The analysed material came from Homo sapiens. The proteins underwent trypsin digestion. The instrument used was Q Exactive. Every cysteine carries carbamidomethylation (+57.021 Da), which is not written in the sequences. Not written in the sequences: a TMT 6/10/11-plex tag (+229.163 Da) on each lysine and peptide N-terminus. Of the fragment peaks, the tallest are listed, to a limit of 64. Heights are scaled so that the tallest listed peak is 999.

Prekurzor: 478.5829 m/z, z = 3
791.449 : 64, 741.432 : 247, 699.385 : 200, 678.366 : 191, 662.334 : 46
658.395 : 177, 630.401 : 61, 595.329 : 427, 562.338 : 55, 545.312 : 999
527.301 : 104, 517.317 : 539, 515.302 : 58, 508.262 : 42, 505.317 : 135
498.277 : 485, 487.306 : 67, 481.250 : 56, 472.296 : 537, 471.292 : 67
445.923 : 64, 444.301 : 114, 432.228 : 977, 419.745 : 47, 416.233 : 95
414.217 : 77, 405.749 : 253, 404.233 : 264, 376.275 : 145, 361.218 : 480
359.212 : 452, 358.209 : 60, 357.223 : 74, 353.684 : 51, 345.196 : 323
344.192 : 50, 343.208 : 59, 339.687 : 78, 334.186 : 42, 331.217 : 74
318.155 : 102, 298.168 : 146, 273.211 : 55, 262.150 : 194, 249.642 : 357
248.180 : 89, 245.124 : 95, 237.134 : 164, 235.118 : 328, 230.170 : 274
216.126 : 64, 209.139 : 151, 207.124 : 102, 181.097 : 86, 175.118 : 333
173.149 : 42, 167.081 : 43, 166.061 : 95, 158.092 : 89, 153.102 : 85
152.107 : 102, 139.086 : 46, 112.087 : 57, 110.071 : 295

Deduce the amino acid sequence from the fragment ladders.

A precursor at m/z 478.5829 with charge 3+ means a neutral mass of 1432.727 Da.

y fragments, read from the C-terminus, starting with one water and one proton (19.018):
y1 175.118: +156.100 = R
y2 262.150: +87.032 = S
y3 361.218: +99.068 = V
y4 498.277: +137.059 = H
y5 595.329: +97.052 = P
The last y ion falls 838.41 short of MH+, which corresponds to an unread stretch

b series, read from the N-terminus, beginning at a proton (1.007):
b1 345.196: +344.189 = D with the terminal +229.16
b2 432.228: +87.032 = S
b3 545.312: +113.084 = L/I
b4 658.395: +113.083 = L/I

Across the two ladders, b 658.395 to the complement of y 595.329: 181.02 = T(+79.97)

The sequence assigned to this spectrum is DSLIT(ph)PHVSR, and its computed mass is 1432.728 Da. Note that the steps do not separate L from I.

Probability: 99%
Fragment annotation:
m/z 110.07: imm H
m/z 112.09: imm R-NH3
m/z 158.09: y1-NH3+
m/z 175.12: y1+
m/z 207.12: int PH-CO
m/z 209.14: int HV-CO
m/z 230.17: intact tag
m/z 235.12: int PH
m/z 237.13: int HV
m/z 245.12: y2-NH3+
m/z 249.64: y4++
m/z 262.15: y2+
m/z 298.17: y5++
m/z 334.19: int PHV
m/z 339.69: y6-H3PO4++
m/z 343.21: y3-H2O+
m/z 344.19: y3-NH3+
m/z 345.20: b1+
m/z 361.22: y3+
m/z 404.23: a2+
m/z 414.22: b2-H2O+
m/z 432.23: b2+
m/z 445.92: p-H3PO4+++
m/z 481.25: y4-NH3+
m/z 498.28: y4+
m/z 517.32: a3+
m/z 527.30: b3-H2O+
m/z 545.31: b3+
m/z 595.33: y5+
m/z 630.40: a4+
m/z 658.40: b4+
m/z 678.37: y6-H3PO4+
m/z 741.43: b5-H3PO4+
m/z 791.45: y7-H3PO4+